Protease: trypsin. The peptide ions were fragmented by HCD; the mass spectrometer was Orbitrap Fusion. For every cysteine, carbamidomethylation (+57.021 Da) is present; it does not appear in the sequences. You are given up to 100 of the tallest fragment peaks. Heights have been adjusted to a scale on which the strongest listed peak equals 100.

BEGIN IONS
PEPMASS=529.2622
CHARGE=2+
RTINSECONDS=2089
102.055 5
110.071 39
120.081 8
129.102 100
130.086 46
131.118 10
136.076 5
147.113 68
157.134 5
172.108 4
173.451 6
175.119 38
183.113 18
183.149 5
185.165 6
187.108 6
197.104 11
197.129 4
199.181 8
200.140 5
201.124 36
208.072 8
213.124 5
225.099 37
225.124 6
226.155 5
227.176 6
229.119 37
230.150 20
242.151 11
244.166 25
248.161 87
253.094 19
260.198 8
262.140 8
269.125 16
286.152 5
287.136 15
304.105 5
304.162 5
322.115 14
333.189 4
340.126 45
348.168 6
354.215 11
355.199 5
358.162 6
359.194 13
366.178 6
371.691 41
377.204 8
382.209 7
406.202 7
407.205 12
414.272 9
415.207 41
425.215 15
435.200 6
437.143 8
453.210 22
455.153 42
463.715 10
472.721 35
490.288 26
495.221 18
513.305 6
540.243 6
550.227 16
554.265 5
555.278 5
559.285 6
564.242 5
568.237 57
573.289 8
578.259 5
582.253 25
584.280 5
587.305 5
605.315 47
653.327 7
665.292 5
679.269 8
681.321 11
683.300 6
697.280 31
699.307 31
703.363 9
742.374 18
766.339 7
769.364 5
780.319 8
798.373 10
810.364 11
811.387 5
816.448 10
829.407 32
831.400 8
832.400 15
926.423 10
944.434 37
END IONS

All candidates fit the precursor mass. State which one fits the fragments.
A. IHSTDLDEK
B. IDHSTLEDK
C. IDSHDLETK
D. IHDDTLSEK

Answer: C

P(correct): 99%
Identified fragments: y1-H2O at 129.102 | y2 at 248.161 | y1 at 147.113 | b5 at 568.237 | y5 at 605.315 | y1-NH3 at 130.086 | DSH internal at 340.126 | DSHD internal at 455.153 | y7^2+ at 415.207 | y6^2+ at 371.691 | immonium H at 110.071 | b2 at 229.119 | SH internal at 225.099 | y8 at 944.434 | a2 at 201.124 | y8^2+ at 472.721 | y7 at 829.407 | y4 at 490.288 | b4 at 453.210 | y2-H2O at 230.150 | HD internal at 253.094 | y6 at 742.374 | HDLE internal at 495.221 | b5-H2O at 550.227 | a4 at 425.215 | DSH-H2O internal at 322.115 | y3-H2O at 359.194 | b6 at 681.321 | b7 at 810.364 | SH-CO internal at 197.104 | y8-H2O at 926.423 | y8-H2O^2+ at 463.715 | y3 at 377.204 | y7-H2O^2+ at 406.202 | a6 at 653.327 | a5 at 540.243 | HDL internal at 366.178 | DLE internal at 358.162 | b4-H2O at 435.200 | y5-H2O at 587.305 | immonium E at 102.055